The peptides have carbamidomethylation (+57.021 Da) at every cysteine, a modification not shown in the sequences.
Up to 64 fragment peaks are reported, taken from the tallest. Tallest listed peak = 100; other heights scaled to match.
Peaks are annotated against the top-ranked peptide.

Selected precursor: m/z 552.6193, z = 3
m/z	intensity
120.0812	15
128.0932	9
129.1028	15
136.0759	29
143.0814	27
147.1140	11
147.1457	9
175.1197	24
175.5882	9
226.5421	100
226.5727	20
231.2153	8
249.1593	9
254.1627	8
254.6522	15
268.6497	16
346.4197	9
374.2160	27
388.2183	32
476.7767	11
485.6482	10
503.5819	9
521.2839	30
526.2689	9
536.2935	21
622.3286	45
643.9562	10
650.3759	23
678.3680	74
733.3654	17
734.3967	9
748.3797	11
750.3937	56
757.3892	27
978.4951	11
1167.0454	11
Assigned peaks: 678.37 (b7) | 750.39 (y7) | 622.33 (y6) | 388.22 (b8++) | 521.28 (y5) | 374.22 (y4) | 143.08 (b2) | 757.39 (y14++) | 175.12 (y1) | 650.38 (a7) | 536.29 (int. PRPGQ) | 733.37 (y7-NH3) | 120.08 (Imm-F) | 978.50 (y9) | 748.38 (y14-H2O++) | 254.16 (int. PR)
Leading candidate: AAPRPGQPMQTFGAAR (99%)
Mods: none
Elemental formula: C71H114N24O20S
Precursor error: -0.1 ppm
Cleavages seen: 8 of 15
Neutral mass: 1654.836 Da
Order taken from the database: P3-Q7, G13-A15

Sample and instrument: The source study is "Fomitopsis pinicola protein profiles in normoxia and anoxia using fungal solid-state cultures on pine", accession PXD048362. This sample is of Fomitopsis pinicola origin. Proteins were digested with trypsin. Tandem mass spectra were obtained on Orbitrap Exploris 480.